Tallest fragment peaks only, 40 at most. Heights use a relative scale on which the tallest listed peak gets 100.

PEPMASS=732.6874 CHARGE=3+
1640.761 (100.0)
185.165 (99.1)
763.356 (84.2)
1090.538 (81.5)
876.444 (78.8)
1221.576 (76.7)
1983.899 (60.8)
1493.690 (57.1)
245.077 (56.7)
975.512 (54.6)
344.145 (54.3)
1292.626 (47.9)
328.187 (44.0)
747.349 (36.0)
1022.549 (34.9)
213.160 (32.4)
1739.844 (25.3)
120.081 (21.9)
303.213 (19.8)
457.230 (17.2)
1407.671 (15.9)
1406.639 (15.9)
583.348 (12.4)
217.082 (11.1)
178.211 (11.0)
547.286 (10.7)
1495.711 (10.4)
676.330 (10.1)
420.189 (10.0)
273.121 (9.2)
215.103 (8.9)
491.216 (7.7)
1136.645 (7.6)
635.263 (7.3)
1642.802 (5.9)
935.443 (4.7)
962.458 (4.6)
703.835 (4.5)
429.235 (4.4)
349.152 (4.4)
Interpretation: LVDEVFSNAMDVLSEEDRK
Probability correct: 0.99
Modified residues: none
Bond coverage: 15 of 18
From protein: RNA helicase (LOC113502214, A0A7E5WGD4)
Protein positions: 405-423
Species: Trichoplusia ni
Order taken from the database: L1-V2, E16-D17, R18-K19
What each peak is: 303.213 = y2, 547.286 = y4, 676.330 = y5, 763.356 = y6, 876.444 = y7, 975.512 = y8, 1090.538 = y9, 1221.576 = y10, 1292.626 = y11, 703.835 = y12++, 1493.690 = y13, 747.349 = y13++, 1640.761 = y14, 1739.844 = y15, 1983.899 = y17, 213.160 = b2, 328.187 = b3, 457.230 = b4, 185.165 = a2, 429.235 = a4, 215.103 = internal-VD, 217.082 = internal-SE, 245.077 = internal-DE, 273.121 = internal-SNA, 344.145 = internal-VDE, 349.152 = internal-FSN, 420.189 = internal-FSNA, 491.216 = internal-DEVF, 120.081 = immonium F

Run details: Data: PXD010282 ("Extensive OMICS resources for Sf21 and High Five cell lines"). The study's record names Spodoptera frugiperda and Trichoplusia ni. The sample: strain: High Five; material: cells; extract: tryptic peptides, high pH reversed-phase prefractionated; method: MaxQuant Andromeda peak list, HCD FTMS. Digested with trypsin. Multiply charged fragments may be listed at their singly charged m/z, since the data were charge-deconvoluted.